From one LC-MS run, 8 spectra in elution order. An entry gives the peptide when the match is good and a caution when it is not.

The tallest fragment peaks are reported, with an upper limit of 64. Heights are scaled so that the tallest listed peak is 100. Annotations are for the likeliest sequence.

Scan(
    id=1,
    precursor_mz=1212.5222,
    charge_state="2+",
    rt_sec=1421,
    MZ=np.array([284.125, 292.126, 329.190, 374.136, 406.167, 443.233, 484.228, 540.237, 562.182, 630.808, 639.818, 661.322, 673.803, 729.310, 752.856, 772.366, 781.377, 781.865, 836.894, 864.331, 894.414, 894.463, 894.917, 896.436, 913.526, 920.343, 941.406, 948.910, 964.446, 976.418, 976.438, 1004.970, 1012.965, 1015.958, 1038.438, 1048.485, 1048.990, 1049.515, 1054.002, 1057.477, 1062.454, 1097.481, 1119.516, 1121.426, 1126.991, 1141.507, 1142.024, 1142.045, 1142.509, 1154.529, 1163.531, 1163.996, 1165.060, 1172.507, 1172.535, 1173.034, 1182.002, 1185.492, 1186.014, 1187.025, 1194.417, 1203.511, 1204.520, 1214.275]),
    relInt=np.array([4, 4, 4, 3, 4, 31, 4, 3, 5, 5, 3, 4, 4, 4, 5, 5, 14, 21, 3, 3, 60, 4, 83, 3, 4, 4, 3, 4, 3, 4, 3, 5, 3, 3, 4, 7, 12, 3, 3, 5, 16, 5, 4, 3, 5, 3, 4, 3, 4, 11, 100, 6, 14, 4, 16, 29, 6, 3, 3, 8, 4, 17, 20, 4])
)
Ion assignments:
b3-H2O	284.13
y4	443.23
y12-H2O^2	630.81
y12^2	639.82
y14^2	752.86
y15-H2O^2	772.37
y15^2	781.38
y16-H2O^2	836.89
y17^2	894.41
y17^2 13C	894.92
y9	896.44
b9	920.34
y19-H3PO4^2	964.45
y18-NH3^2	976.42
y20-H3PO4^2	1012.97
y21-H3PO4^2	1048.49
y21-H3PO4^2 13C	1048.99
y21^2	1097.48
precursor-H3PO4^2	1163.53
precursor-H2O^2	1203.51
Top hit: TEAPGT(ph)PEGPEPERPSPGDGNPR, strong, 85%; or something else, very weak, 15%
PTMs: phosphorylation on T6; Precursor mass error: -3.8 ppm; Organism: Homo sapiens

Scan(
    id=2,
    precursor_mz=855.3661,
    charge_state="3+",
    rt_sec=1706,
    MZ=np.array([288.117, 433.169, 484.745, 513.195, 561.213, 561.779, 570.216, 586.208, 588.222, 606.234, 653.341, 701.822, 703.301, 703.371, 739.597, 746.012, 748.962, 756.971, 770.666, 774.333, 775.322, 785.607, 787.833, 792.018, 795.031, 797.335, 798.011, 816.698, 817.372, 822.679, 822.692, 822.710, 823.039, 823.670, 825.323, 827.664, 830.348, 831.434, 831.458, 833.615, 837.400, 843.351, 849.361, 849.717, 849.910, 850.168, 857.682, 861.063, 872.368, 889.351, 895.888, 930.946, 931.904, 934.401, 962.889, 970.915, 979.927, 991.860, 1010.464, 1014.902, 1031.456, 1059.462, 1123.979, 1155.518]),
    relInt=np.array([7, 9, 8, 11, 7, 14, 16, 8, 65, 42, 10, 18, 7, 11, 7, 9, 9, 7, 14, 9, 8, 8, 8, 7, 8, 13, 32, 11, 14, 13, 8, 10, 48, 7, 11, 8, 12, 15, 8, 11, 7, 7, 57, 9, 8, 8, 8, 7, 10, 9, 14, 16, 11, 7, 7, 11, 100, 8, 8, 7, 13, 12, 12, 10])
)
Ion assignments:
internal-EGT	288.12
y10^2	484.75
y12^2	561.78
b7-H2O	588.22
b7	606.23
y14^2	701.82
b8	703.30
y7	703.37
b9	774.33
precursor-H3PO4^3	822.71
y9	831.43
precursor-H2O^3	849.36
b10	889.35
y18^2	895.89
y20-H3PO4^2	930.95
y20-H2O^2	970.92
y20^2	979.93
Top hit: SSGSEGTPADTGDLS(ph)PGHGASAPSVSR, strong, 90%
PTMs: phosphorylation on S15; Precursor mass error: -2.3 ppm; Organism: Homo sapiens

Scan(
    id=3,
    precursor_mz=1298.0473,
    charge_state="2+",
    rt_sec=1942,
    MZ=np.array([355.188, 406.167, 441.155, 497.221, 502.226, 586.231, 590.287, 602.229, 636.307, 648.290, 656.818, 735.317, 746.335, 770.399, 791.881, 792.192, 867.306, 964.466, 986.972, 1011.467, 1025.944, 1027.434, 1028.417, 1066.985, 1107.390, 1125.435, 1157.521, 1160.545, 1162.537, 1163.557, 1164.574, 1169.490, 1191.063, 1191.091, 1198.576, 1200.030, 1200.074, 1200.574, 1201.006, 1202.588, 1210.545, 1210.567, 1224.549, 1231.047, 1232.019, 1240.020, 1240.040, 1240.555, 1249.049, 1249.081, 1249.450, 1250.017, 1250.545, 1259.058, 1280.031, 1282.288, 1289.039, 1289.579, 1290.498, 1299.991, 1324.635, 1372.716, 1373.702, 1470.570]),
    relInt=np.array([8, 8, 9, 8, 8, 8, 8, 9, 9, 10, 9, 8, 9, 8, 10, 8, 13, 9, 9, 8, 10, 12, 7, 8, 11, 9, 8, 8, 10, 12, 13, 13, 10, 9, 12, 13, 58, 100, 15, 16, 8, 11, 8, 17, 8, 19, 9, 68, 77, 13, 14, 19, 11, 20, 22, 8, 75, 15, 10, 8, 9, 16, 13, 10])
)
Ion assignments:
y4-NH3	502.23
y5	590.29
y7-H2O	746.34
y9	964.47
y18^2	1025.94
y21^2	1169.49
precursor-H3PO4^2	1249.05
precursor-H2O^2	1289.04
y13	1372.72
Top hit: EQGTES(ph)RSST(ph)PLPTISSSAENTR, very weak, 15%; or EQGTESRS(ph)ST(ph)PLPTISSSAENTR, very weak, 10%; or EQGTESRSS(ph)T(ph)PLPTISSSAENTR, very weak, 10%; or EQGTESRS(ph)S(ph)TPLPTISSSAENTR, very weak, 5%; or something else, weak, 60%

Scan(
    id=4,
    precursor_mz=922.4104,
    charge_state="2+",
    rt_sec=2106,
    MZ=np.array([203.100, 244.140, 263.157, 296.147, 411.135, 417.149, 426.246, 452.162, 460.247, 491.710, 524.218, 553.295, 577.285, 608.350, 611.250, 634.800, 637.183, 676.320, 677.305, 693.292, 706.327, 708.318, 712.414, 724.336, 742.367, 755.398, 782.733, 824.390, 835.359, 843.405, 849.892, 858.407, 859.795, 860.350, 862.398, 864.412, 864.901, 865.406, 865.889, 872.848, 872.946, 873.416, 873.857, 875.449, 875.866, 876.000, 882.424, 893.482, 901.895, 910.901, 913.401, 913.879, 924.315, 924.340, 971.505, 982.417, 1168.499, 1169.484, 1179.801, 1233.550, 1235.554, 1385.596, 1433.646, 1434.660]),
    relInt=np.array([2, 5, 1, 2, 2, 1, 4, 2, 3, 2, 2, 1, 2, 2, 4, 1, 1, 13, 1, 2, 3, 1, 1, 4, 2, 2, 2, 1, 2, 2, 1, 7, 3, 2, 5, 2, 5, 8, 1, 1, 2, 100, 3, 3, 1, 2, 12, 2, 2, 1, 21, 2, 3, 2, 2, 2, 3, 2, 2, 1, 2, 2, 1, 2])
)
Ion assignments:
b2	244.14
b3	411.14
b4-H3PO4	426.25
y4	460.25
b8^2	491.71
b4	524.22
b5	611.25
y6	676.32
b6-H2O	706.33
y13-H2O^2	708.32
b6	724.34
b7-H3PO4	755.40
b15^2	835.36
y8	862.40
precursor-H3PO4^2	873.42
precursor-H2O^2	913.40
precursor-NH3^2	913.88
b8	982.42
b10	1168.50
y11	1233.55
y13	1433.65
y13 13C	1434.66
Top hit: RSS(ph)LSLEEADSEVEGR, moderate, 80%; or RS(ph)SLSLEEADSEVEGR, very weak, 20%
Organism: Homo sapiens

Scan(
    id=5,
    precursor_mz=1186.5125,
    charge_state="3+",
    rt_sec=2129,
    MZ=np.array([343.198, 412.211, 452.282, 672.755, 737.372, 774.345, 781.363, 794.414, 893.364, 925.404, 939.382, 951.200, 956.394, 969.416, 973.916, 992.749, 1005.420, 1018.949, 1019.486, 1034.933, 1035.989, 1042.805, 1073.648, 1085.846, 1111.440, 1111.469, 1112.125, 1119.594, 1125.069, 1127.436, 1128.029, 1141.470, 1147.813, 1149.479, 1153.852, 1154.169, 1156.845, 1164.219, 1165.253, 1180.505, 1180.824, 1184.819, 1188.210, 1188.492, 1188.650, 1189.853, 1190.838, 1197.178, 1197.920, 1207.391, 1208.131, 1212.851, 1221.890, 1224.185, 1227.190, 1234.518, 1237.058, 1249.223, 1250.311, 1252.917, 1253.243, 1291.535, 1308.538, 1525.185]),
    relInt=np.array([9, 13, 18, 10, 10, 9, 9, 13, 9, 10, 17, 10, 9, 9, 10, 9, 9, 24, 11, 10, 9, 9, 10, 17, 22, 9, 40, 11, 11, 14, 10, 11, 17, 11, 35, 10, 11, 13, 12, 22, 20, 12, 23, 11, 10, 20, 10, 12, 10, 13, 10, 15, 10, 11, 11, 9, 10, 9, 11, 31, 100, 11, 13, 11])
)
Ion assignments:
y3	343.20
y4-H3PO4	412.21
b5	452.28
b20^2	1018.95
precursor-H3PO4^3	1153.85
precursor-H2O^3	1180.51
precursor-NH3^3	1180.82
Top hit: LLGPAPEDDGGHNDHSQPQASQDQDSHTLS(ph)PQV, weak, 45%; or LLGPAPEDDGGHNDHSQPQASQDQDS(ph)HTLSPQV, very weak, 5%; or something else, weak, 50%

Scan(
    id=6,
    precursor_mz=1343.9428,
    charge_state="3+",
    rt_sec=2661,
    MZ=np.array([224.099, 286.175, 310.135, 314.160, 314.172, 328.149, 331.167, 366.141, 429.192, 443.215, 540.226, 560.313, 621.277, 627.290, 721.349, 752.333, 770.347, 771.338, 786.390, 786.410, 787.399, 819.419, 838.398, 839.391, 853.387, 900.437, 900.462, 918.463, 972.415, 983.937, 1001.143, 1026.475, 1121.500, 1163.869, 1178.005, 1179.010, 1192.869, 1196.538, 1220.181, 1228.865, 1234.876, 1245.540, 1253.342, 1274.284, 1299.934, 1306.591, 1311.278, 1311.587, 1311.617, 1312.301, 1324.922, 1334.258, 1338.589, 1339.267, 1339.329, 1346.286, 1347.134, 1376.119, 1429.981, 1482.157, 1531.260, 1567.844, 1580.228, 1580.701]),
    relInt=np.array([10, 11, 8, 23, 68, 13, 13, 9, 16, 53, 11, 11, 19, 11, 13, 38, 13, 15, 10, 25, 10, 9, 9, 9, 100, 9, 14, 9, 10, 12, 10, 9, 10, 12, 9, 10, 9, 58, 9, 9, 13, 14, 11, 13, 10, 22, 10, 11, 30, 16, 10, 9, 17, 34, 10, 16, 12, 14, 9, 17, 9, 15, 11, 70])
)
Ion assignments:
a3	286.18
internal-PET-H2O	310.14
b3	314.17
internal-PET	328.15
internal-PETT	429.19
b4	443.22
y4	560.31
internal-PETTPT	627.29
y12^2	721.35
b7-H2O	752.33
b7	770.35
y6	786.41
b8-H2O	853.39
y7	900.46
y16^2	983.94
precursor-H3PO4^3	1311.28
precursor-H3PO4^3 13C	1311.62
y27^2	1580.23
Top hit: (ac)-ATVEPETTPTPNPPTTEEEKTES(ph)NQEVANPEHYIK, weak, 45%; or (ac)-ATVEPETTPTPNPPTTEEEKT(ph)ESNQEVANPEHYIK, very weak, 20%; or (ac)-ATVEPETT(ph)PTPNPPTTEEEKTESNQEVANPEHYIK, very weak, 10%; or (ac)-ATVEPETTPT(ph)PNPPTTEEEKTESNQEVANPEHYIK, very weak, 5%; or something else, very weak, 20%

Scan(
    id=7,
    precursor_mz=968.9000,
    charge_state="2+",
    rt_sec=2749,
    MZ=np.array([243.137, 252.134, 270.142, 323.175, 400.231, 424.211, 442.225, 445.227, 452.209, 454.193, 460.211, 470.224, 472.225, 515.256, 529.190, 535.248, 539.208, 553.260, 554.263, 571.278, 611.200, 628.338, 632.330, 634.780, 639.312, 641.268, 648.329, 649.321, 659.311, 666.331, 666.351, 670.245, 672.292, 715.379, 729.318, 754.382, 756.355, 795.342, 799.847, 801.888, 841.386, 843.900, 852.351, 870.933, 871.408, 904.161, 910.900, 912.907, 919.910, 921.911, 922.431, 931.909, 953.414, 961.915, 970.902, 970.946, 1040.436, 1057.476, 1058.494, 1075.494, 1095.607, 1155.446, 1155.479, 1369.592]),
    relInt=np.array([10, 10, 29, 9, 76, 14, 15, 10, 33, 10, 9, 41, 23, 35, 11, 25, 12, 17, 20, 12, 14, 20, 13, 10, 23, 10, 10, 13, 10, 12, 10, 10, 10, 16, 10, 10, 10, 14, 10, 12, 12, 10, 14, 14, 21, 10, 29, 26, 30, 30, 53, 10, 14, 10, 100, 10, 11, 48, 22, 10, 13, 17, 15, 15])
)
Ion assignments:
b3-H3PO4	270.14
y3	400.23
b5-H3PO4	470.22
y4	515.26
b6-H3PO4	571.28
y5	628.34
y11^2	634.78
y7-H3PO4	754.38
y6	795.34
y7	852.35
precursor-H3PO4^2	919.91
y8	953.41
y9	1040.44
y10-H3PO4	1057.48
y10	1155.48
y12	1369.59
Top hit: S(ph)SLAETLDSTGS(ph)LDPQR, moderate, 65%; or SS(ph)LAETLDSTGS(ph)LDPQR, very weak, 20%; or S(ph)SLAETLDST(ph)GSLDPQR, very weak, 5%
Organism: Homo sapiens

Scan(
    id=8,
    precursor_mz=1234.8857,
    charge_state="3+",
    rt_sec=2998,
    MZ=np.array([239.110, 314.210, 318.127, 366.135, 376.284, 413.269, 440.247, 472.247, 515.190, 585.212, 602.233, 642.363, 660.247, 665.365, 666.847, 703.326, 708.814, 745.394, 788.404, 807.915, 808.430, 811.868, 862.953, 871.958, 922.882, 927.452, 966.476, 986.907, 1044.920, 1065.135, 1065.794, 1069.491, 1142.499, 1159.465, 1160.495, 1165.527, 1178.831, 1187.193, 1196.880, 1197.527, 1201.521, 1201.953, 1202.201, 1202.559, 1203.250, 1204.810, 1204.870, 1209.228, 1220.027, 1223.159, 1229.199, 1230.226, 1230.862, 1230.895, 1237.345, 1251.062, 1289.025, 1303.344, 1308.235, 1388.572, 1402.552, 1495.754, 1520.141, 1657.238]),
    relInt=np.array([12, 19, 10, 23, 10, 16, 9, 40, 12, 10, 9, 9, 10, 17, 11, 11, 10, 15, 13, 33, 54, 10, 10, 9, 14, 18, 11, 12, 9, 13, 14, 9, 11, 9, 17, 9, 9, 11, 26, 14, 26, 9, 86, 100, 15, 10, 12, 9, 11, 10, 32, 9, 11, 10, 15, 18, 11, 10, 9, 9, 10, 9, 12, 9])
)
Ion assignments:
b3	314.21
b4	413.27
y4	472.25
b6	665.37
y12^2	666.85
y7	745.39
y15^2	807.92
y16-H2O^2	862.95
y16^2	871.96
b8	927.45
b18^2	1044.92
y23-H3PO4^2	1201.52
precursor-H3PO4^3	1202.20
precursor-NH3^3	1229.20
b23-H2O^2	1289.03
y25^2	1388.57
Top hit: LLSVHDFDFEGDS(ph)DDSTQPQGHSLHLSSVPEAR, weak, 45%; or LLSVHDFDFEGDSDDS(ph)TQPQGHSLHLSSVPEAR, very weak, 25%; or LLSVHDFDFEGDSDDST(ph)QPQGHSLHLSSVPEAR, very weak, 15%; or something else, very weak, 15%
Organism: Homo sapiens

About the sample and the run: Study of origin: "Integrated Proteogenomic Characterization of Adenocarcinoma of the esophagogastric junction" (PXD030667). Sample species: Homo sapiens. Cleaved with trypsin. The peptides were measured on autoflex.